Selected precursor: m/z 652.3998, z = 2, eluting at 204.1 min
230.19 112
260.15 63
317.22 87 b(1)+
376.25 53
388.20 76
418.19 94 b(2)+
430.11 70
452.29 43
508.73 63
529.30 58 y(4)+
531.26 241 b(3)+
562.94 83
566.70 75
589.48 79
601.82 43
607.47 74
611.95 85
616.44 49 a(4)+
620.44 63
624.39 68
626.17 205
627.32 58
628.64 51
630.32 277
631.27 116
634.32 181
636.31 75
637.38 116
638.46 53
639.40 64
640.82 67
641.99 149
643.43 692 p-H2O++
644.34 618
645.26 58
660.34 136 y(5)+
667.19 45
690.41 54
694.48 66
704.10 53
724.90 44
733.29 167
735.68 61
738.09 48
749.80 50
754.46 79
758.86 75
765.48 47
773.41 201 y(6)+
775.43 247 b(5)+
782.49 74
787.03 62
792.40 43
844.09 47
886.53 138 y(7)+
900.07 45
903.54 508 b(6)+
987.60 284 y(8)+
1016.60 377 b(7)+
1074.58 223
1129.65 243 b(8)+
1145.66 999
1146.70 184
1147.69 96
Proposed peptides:
  [+229.1629]-STLIMQLLR	confident
PTMs: a TMT 6/10/11-plex tag on the N-terminus; Precursor error: -3.5 ppm; Bonds covered: 8 of 8; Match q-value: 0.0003; Peptide ends: one end was not made by the enzyme; Order taken from the database: none

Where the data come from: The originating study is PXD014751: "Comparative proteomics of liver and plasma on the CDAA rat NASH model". The specimen is from Rattus norvegicus. Experimental condition: strain: Han Wistar (RjHan:WI); time: 12 weeks on diet; diet: CDAA and CSAA animals mixed in one TMT plex. The digest was prepared with trypsin. Instrument: Orbitrap Fusion Lumos; fragmentation: CID. Fragment tolerance: 0.5 m/z.